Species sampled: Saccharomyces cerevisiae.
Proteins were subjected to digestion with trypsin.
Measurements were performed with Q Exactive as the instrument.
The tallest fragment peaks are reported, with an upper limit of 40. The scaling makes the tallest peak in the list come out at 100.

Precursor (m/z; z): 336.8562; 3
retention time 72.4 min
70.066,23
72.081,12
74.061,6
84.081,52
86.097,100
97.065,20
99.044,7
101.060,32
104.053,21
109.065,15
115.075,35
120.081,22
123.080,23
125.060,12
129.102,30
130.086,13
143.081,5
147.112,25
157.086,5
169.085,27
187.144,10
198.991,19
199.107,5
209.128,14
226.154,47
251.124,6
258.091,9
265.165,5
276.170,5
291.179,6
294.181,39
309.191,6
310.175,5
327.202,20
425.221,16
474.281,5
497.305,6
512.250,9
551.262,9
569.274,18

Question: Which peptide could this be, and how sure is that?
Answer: {"KPTLGSMFK": "99%"}

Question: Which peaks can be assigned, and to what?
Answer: 147.112: y1, 74.061: y1++, 294.181: y2, 425.221: y3, 512.250: y4, 569.274: y5, 226.154: b2, 327.202: b3, 497.305: b5, 129.102: y1-H2O, 130.086: y1-NH3, 276.170: y2-H2O, 551.262: y5-H2O, 209.128: b2-NH3, 309.191: b3-H2O, 310.175: b3-NH3, 199.107: int PT, 70.066: Imm-P, 84.081: Imm-K-NH3, 86.097: Imm-L/I, 104.053: Imm-M, 120.081: Imm-F

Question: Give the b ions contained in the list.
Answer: b2, b3 and b5.

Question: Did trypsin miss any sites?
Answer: Zero missed sites.

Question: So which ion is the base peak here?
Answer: Ion: Imm-L/I. m/z: 86.097. Corresponds to the immonium ion of leucine or isoleucine.